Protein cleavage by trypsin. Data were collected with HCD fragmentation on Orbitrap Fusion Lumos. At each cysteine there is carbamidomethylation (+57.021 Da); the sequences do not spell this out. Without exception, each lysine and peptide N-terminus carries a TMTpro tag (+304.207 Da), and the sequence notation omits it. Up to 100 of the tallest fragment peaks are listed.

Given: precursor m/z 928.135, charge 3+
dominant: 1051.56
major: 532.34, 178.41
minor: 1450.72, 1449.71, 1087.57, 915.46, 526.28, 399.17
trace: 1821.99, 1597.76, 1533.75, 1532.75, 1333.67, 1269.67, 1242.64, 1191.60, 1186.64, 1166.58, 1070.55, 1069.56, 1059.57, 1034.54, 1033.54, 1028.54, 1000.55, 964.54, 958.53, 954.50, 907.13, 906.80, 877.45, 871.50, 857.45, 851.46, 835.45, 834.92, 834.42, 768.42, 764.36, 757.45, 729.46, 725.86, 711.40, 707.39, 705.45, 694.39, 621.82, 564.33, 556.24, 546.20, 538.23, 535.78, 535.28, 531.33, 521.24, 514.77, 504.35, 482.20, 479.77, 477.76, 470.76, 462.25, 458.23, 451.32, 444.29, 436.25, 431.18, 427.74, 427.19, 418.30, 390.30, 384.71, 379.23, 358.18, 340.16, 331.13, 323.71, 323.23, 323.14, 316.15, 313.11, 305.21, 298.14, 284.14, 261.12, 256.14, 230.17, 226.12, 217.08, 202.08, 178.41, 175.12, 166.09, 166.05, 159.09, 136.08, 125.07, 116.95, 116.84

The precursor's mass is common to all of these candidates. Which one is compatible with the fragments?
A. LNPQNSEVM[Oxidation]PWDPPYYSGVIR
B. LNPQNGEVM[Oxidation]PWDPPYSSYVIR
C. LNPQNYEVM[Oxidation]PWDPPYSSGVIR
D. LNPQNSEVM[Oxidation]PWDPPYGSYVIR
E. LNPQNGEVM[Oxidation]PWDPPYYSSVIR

Option: A; peptide: LNPQNSEVM[Oxidation]PWDPPYYSGVIR.

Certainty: 99%
Ions assigned: 136.08 imm Y; 159.09 imm W; 175.12 y1; 202.08 NS internal; 217.08 SE internal; 226.12 PQ internal; 256.14 PW-CO internal; 261.12 PY internal; 284.14 PW internal; 298.14 SEV-H2O internal; 305.21 intact tag; 313.11 NSE-H2O internal; 316.15 SEV internal; 331.13 NSE internal; 340.16 NPQ internal; 358.18 PPY internal; 390.30 a1; 399.17 PWD internal; 418.30 b1; 427.19 PQNS internal; 431.18 M[Oxidation]PW internal; 444.29 y4; 477.76 y8 2+; 504.35 a2; 521.24 PPYY internal; 526.28 y9 2+; 531.33 y5; 532.34 b2; 546.20 M[Oxidation]PWD internal; 556.24 PQNSE internal; 694.39 y6; 729.46 a4; 757.45 b4; 857.45 y7; 871.50 b5; 906.80 precursor-CH4SO 3+; 954.50 y8; 958.53 b6; 1033.54 y9-H2O; 1034.54 y9-NH3; 1051.56 y9; 1059.57 a7; 1069.56 b7-H2O; 1070.55 b7-NH3; 1087.57 b7; 1166.58 y10; 1186.64 b8; 1269.67 b9-CH4SO; 1333.67 b9; 1449.71 y12; 1450.72 y12 iso1; 1532.75 y13-CH4SO; 1533.75 y13-CH4SO iso1